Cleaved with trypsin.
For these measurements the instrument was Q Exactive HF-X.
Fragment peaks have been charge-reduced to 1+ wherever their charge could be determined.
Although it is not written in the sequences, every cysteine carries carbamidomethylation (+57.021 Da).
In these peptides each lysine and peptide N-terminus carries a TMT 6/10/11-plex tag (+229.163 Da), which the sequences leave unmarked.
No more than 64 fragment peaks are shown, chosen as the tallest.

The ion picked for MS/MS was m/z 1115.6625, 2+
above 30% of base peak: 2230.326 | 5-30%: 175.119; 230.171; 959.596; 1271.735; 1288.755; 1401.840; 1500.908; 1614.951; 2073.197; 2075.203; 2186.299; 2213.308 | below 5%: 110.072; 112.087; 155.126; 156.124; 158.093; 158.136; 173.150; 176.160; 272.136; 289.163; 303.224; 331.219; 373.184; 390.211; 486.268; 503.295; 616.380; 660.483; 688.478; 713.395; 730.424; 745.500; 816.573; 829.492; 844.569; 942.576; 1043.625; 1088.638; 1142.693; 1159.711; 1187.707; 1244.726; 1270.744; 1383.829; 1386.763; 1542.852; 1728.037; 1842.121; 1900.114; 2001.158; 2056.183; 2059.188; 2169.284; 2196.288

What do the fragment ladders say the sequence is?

Precursor at m/z 1115.6625 and 2+, hence neutral mass 2229.310 Da.

Stepping through the y ions from the C-terminus, beginning from water plus a proton (19.018):
y1 175.119: +156.101 = R
y2 289.163: +114.044 = N
y3 390.211: +101.048 = T
y4 503.295: +113.084 = L/I
y5 616.380: +113.085 = L/I
y6 730.424: +114.044 = N
y7 829.492: +99.068 = V
y8 942.576: +113.084 = L/I
y9 1043.625: +101.049 = T
y10 1142.693: +99.068 = V
y11 1271.735: +129.042 = E
y12 1386.763: +115.028 = D
y? 1542.852: +156.089 = a gap (could be R, or G + V, in either order)
y? 1900.114: +357.262 = K(+229.16)
Gap between the last y ion and the whole peptide (MH+): 330.20 = T with the terminal +229.16

b ladder from the N-terminus, baseline proton = 1.007:
b1 331.219: +330.212 = T with the terminal +229.16
b2 688.478: +357.259 = K(+229.16)
b3 745.500: +57.022 = G
b4 844.569: +99.069 = V
b5 959.596: +115.027 = D
b6 1088.638: +129.042 = E
b7 1187.707: +99.069 = V
b8 1288.755: +101.048 = T
b9 1401.840: +113.085 = L/I
b10 1500.908: +99.068 = V
b11 1614.951: +114.043 = N
b12 1728.037: +113.086 = L/I

The spectrum matches TKGVDEVTIVNILTNR, whose calculated mass is 2229.310 Da. These steps cannot tell L from I.

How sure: 0.99
Annotation:
- 112.087: imm. R-NH3
- 158.093: y1-NH3
- 175.119: y1
- 230.171: whole tag
- 272.136: y2-NH3
- 289.163: y2
- 303.224: a1
- 331.219: b1
- 373.184: y3-NH3
- 390.211: y3
- 486.268: y4-NH3
- 503.295: y4
- 616.380: y5
- 660.483: a2
- 688.478: b2
- 713.395: y6-NH3
- 730.424: y6
- 745.500: b3
- 816.573: a4
- 829.492: y7
- 844.569: b4
- 942.576: y8
- 959.596: b5
- 1043.625: y9
- 1088.638: b6
- 1142.693: y10
- 1159.711: a7
- 1187.707: b7
- 1270.744: b8-H2O
- 1271.735: y11
- 1288.755: b8
- 1383.829: b9-H2O
- 1386.763: y12
- 1401.840: b9
- 1500.908: b10
- 1542.852: y14
- 1614.951: b11
- 1728.037: b12
- 1900.114: y15
- 2230.326: prec